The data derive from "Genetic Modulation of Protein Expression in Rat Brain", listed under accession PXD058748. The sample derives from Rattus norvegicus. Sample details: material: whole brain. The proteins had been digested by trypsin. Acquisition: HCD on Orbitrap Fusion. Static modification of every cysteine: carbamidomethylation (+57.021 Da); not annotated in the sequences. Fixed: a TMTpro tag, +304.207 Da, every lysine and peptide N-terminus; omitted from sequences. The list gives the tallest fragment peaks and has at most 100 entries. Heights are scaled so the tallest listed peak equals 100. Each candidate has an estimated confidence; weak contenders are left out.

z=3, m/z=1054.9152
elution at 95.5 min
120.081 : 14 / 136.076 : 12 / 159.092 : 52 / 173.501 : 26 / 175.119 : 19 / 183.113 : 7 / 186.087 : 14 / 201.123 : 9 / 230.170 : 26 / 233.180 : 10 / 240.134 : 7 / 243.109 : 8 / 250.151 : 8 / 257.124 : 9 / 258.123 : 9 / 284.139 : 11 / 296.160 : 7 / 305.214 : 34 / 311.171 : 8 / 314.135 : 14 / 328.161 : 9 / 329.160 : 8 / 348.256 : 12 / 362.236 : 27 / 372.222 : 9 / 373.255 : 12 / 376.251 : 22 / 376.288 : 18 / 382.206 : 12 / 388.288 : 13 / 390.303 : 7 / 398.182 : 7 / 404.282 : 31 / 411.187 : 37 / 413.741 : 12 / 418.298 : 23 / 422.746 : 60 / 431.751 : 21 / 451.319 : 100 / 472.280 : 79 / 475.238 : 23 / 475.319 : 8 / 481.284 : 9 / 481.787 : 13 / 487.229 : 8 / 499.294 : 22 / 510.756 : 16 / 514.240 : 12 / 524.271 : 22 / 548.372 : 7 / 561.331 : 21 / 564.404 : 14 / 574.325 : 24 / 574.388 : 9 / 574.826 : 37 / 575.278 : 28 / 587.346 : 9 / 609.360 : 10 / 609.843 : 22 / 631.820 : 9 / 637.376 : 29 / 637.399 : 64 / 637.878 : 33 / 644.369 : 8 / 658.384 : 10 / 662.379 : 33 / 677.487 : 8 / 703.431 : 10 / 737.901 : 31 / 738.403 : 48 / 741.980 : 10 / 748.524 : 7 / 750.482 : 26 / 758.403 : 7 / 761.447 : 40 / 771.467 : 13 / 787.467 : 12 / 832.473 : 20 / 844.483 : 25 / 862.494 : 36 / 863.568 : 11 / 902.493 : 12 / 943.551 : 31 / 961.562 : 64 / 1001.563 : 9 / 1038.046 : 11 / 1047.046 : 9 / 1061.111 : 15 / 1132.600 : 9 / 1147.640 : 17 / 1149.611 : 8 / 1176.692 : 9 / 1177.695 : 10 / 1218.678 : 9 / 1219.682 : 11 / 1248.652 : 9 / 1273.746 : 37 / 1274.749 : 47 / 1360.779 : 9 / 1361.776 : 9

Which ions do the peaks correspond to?
| m/z | ion |
|---|---|
| 451.32 | y1+ |
| 637.40 | y2+ |
| 750.48 | y3+ |
| 863.57 | y4+ |
| 1176.69 | y7+ |
| 1273.75 | y8+ |
| 637.38 | y8++ |
| 1360.78 | y9+ |
| 376.25 | b1+ |
| 561.33 | b3+ |
| 662.38 | b4+ |
| 761.45 | b5+ |
| 862.49 | b6+ |
| 961.56 | b7+ |
| 1147.64 | b8+ |
| 1218.68 | b9+ |
| 481.28 | y5-NH3++ |
| 644.37 | b4-H2O+ |
| 844.48 | b6-H2O+ |
| 943.55 | b7-H2O+ |
| 348.26 | a1+ |
| 243.11 | int. NAG |
| 257.12 | int. AAN |
| 296.16 | int. PPT |
| 314.14 | int. PTD |
| 328.16 | int. AANA |
| 329.16 | int. WAA |
| 411.19 | int. PPTD |
| 524.27 | int. PPTDL |
| 159.09 | immonium W |
| 305.21 | intact tag |
| 637.88 | y8++ M+1 |
| 1177.70 | y7+ M+1 |
| 1219.68 | b9+ M+1 |
| 1274.75 | y8+ M+1 |
| 1361.78 | y9+ M+1 |

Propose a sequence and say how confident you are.
AGQTVTVWAANAGVTASPPTDLIWK [near certain]

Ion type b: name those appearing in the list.
b1, b3, b4, b5, b6, b7, b8 and b9.

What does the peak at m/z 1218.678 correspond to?
The peak at m/z 1218.678 comes from b9+, that is, the first 9 residues (AGQTVTVWA), charge 1+.

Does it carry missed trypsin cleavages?
It has none.